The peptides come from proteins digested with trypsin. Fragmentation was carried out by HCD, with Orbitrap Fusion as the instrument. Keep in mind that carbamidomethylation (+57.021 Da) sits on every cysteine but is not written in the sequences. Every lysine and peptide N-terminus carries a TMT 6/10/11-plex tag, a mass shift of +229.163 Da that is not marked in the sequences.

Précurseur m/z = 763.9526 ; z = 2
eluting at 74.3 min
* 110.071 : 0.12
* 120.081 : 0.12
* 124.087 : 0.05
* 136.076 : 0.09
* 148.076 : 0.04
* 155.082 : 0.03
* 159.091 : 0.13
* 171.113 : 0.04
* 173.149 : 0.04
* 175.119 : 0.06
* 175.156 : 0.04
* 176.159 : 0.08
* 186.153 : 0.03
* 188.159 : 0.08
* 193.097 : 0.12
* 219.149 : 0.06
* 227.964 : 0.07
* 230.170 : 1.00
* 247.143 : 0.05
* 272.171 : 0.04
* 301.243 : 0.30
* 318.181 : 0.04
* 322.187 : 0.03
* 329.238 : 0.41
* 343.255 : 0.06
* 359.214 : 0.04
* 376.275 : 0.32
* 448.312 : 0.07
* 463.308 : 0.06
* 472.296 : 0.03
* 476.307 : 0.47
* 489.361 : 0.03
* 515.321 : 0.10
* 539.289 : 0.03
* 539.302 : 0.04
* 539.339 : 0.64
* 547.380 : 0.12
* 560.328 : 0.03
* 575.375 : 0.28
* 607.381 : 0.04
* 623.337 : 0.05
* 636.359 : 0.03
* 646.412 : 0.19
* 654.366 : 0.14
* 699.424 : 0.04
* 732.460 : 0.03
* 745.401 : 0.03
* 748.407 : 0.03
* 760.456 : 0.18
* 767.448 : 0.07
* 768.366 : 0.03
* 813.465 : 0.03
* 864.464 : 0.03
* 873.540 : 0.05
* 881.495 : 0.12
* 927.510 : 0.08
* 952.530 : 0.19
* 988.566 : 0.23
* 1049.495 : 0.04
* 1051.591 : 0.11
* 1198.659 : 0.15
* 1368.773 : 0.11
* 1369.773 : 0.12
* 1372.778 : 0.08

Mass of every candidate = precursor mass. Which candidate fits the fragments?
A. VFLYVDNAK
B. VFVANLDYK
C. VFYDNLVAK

Answer: B
Ion matches (b and y): 5 for A, 15 for B and 5 for C.

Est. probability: 99%
Fragment assignments: 376.28 -> y1+, 539.34 -> y2+, 654.37 -> y3+, 767.45 -> y4+, 881.50 -> y5+, 952.53 -> y6+, 1051.59 -> y7+, 1198.66 -> y8+, 329.24 -> b1+, 476.31 -> b2+, 575.38 -> b3+, 646.41 -> b4+, 760.46 -> b5+, 873.54 -> b6+, 988.57 -> b7+, 636.36 -> y3-H2O+, 864.46 -> y5-NH3+, 301.24 -> a1+, 448.31 -> a2+, 547.38 -> a3+, 732.46 -> a5+, 171.11 -> VA internal, 219.15 -> FV-CO internal, 247.14 -> FV internal, 318.18 -> FVA internal, 120.08 -> imm(F), 136.08 -> imm(Y), 230.17 -> whole tag